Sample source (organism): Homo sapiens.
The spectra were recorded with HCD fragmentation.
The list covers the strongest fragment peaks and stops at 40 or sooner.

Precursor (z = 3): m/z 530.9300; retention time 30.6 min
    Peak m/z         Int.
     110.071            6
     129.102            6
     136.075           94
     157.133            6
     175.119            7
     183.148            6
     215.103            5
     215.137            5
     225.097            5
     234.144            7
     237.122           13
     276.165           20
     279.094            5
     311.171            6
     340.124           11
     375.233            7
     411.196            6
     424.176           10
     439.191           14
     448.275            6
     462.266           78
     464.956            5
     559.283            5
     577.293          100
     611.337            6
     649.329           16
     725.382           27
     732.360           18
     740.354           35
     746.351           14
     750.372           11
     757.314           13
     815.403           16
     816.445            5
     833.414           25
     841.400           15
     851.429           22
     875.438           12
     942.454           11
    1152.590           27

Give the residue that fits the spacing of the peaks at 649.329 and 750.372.
The gap is 101.043, which matches threonine (T), residue mass 101.048.

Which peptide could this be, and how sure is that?
VDSHPITTYDSVTR, firm

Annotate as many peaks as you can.
110.07 [Imm-H], 136.08 [Imm-Y], 175.12 [y1], 215.10 [b2], 215.14 [IT internal], 225.10 [SH internal], 276.17 [y2], 279.09 [YD internal], 340.12 [DSH internal], 375.23 [y3], 411.20 [a4], 439.19 [b4], 462.27 [y4], 559.28 [y5-H2O], 577.29 [y5], 649.33 [b6], 732.36 [b7-H2O], 740.35 [y6], 746.35 [y13(2+)], 750.37 [b7], 833.41 [b8-H2O], 841.40 [y7], 851.43 [b8], 942.45 [y8], 1152.59 [y10]

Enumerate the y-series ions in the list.
y1, y2, y3, y4, y5, y6, y7, y8, y10 and y13.

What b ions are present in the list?
b2, b4, b6, b7 and b8.

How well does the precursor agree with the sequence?
Error -0.2 ppm vs. calculated m/z 530.9301.